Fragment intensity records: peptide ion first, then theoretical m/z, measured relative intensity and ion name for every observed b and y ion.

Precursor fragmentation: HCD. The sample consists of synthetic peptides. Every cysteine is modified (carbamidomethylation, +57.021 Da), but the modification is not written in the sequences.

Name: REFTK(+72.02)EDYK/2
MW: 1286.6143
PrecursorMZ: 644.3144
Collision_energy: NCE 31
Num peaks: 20
147.113 48 y1
286.151 4 b2
310.176 91 y2
367.695 2 b5++
425.203 9 y3
432.217 2 b6++
433.219 3 b3
489.730 1 b7++
501.743 1 y7++
534.267 5 b4
554.246 3 y4
571.262 1 b8++
734.383 8 b5
754.362 2 y5
855.409 1 y6
863.426 12 b6
978.453 100 b7
1002.478 2 y7
1131.520 1 y8
1141.516 13 b8

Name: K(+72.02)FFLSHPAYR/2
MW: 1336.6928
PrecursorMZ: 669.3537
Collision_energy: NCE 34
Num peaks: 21
175.119 21 y1
322.169 2 y5++
338.182 6 y2
348.192 43 b2
365.685 4 y6++
409.219 3 y3
422.227 5 y7++
495.260 44 b3
495.761 10 y8++
506.272 75 y4
569.296 5 y9++
608.344 2 b4
643.331 30 y5
695.376 2 b5
730.363 73 y6
832.435 3 b6
843.447 50 y7
990.516 100 y8
1000.525 2 b8
1137.584 31 y9
1163.588 1 b9

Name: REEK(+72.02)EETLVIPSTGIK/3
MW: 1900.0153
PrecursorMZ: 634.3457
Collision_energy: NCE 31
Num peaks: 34
147.113 17 y1
159.113 2 y3++
208.100 1 b3++
253.153 1 y5++
260.197 4 y2
301.679 9 y6++
308.158 1 b4++
317.218 3 y3
358.221 4 y7++
372.680 1 b5++
415.194 5 b3
418.266 3 y4
437.201 7 b6++
487.725 9 b7++
505.298 6 y5
544.267 3 b8++
593.801 2 b9++
602.351 100 y6
615.310 12 b4
650.343 1 b10++
698.870 1 b11++
715.435 40 y7
742.386 1 b12++
744.352 9 b5
814.503 34 y8
873.395 18 b6
877.962 1 b15++
927.587 6 y9
974.443 24 b7
1028.635 5 y10
1087.527 24 b8
1157.678 1 y11
1186.595 17 b9
1299.679 1 b10

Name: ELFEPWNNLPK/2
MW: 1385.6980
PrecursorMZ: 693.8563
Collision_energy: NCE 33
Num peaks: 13
147.113 19 y1
243.134 56 b2
244.166 39 y2
357.250 5 y3
390.202 8 b3
434.737 32 y7++
471.293 7 y4
519.245 2 b4
585.336 15 y5
771.415 15 y6
868.468 100 y7
997.510 13 y8
1144.579 19 y9

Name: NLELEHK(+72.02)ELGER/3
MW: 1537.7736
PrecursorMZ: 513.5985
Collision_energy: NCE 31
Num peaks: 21
175.119 100 y1
181.095 8 y3++
228.134 31 b2
304.162 2 y2
361.183 26 y3
402.217 3 y6++
470.746 39 y7++
474.267 22 y4
535.267 20 y8++
591.809 43 y9++
599.304 8 b5
603.310 36 y5
618.317 13 b10++
656.331 52 y10++
712.873 8 y11++
736.362 1 b6
803.426 50 y6
936.479 1 b7
940.485 12 y7
1069.527 7 y8
1182.611 2 y9

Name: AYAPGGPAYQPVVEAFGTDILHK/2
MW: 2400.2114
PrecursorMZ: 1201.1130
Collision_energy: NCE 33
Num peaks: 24
147.113 4 y1
235.108 27 b2
284.172 43 y2
306.145 9 b3
397.256 17 y3
460.219 17 b5
510.340 20 y4
517.241 13 b6
614.293 9 b7
625.367 9 y5
685.330 7 b8
726.414 5 y6
783.436 27 y7
930.504 14 y8
942.996 3 y17++
976.452 4 b10
1001.541 23 y9
1048.544 4 y20++
1130.584 19 y10
1229.652 22 y11
1328.721 5 y12
1425.774 100 y13
1553.832 9 y14
1716.896 9 y15